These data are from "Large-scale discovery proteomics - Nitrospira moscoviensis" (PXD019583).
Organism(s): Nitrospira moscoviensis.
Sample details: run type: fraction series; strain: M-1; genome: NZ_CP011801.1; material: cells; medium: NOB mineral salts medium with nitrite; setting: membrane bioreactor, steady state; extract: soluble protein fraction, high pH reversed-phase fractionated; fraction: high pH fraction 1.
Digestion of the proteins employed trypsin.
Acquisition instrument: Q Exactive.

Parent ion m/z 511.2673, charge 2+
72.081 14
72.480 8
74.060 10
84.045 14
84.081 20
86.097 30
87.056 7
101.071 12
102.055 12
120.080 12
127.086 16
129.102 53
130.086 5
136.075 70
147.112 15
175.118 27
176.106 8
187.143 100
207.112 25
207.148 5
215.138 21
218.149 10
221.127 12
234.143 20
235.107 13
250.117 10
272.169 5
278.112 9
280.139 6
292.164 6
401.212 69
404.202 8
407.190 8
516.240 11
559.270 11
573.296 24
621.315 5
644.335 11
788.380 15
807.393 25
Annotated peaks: 175.118 = y1+ +R, 401.212 = y3+ +PE, 516.240 = y4+ +D, 644.335 = y5+ +K, 807.393 = y6+ +Y, 404.202 = y6++, 215.138 = b2+ +TI, 74.060 = a1+, 187.143 = a2+, 292.164 = int YK, 407.190 = int YKD, 84.045 = imm E-H2O, 84.081 = imm K-NH3, 86.097 = imm L/I, 102.055 = imm E, 136.075 = imm Y
Best hit: TIYKDPER
Posterior probability: 99%
PTMs: none; Formula: C45H72N12O15; Theoretical neutral mass: 1020.5240 Da; Error: -3.9 ppm; Cleavages seen: 5 of 7; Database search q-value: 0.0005; Neutral mass: 1020.520 Da; Residues the ladder does not order: T1-I2, P6-E7